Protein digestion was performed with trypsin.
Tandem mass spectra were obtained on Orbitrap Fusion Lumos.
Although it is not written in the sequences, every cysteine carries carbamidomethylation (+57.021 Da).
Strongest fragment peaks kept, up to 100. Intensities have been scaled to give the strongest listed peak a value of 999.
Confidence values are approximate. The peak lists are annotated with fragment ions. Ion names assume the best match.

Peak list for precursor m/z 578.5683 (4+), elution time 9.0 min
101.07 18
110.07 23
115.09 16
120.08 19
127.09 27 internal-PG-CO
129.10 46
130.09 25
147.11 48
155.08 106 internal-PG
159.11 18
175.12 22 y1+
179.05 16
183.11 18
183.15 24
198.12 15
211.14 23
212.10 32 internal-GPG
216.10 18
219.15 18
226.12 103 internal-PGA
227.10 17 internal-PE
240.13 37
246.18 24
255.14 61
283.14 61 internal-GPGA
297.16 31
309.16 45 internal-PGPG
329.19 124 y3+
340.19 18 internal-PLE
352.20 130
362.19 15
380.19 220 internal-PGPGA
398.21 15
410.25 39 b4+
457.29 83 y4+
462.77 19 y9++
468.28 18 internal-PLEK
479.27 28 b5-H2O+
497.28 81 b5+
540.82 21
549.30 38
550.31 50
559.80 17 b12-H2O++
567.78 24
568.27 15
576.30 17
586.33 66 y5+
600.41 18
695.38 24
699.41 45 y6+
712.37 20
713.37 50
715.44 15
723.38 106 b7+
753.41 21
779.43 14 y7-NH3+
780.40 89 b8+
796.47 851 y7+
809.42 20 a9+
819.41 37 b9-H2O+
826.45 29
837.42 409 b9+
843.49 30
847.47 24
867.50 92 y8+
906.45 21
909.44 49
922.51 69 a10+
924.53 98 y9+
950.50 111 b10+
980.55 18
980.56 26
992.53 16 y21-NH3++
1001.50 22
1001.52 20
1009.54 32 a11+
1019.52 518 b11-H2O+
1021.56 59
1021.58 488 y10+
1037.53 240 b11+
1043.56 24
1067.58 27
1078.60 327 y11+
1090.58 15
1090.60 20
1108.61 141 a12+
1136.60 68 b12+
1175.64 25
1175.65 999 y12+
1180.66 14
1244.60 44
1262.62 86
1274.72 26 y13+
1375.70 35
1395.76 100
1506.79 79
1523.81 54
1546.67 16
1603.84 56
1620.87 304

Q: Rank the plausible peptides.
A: RPGVSPEGGLSVPGPGAPLEKPGR (0.99)
Likely co-fragmented peptide: LPQSQLSHQDLQLVK (3+, m/z 578.66): y1+ 147.11, b2+ 211.14, y2+ 246.18, y5+ 600.41, y6+ 715.44, y7+ 843.49, y8+ 980.56, y9+ 1067.58, b12+ 1375.70, y12+ 1395.76, y13+ 1523.81, y14+ 1620.87